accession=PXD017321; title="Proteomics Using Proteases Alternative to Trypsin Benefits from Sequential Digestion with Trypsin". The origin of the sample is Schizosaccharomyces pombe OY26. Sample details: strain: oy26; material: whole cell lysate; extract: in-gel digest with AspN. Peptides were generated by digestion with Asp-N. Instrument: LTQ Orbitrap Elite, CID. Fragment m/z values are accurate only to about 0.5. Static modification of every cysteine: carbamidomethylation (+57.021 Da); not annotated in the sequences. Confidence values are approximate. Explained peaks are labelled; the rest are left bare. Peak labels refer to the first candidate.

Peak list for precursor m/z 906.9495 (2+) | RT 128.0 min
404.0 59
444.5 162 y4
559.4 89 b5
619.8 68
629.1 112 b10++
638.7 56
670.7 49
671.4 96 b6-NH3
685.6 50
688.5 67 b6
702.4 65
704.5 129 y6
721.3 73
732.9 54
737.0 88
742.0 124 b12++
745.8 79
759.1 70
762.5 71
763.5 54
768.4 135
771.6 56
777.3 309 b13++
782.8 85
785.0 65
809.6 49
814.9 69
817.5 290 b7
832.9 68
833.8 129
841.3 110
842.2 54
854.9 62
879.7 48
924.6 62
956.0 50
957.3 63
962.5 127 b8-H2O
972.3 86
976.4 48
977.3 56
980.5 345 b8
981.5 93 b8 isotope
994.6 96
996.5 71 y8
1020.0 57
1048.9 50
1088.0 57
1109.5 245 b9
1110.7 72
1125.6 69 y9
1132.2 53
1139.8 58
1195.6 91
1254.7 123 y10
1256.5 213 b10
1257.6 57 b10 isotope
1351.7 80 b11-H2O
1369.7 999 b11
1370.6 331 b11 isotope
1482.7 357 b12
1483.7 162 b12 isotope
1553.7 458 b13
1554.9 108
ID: DDKTVEEYEFILAQI
Assignment confidence: 99%
Other contenders: none
Modifications: none
Theoretical neutral mass: 1811.8829 Da
Error: +0.8 ppm
Matched intensity: 65%
Backbone bonds with an ion: 9 of 14
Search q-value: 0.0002
Species: Schizosaccharomyces pombe
Measured neutral mass: 1811.884 Da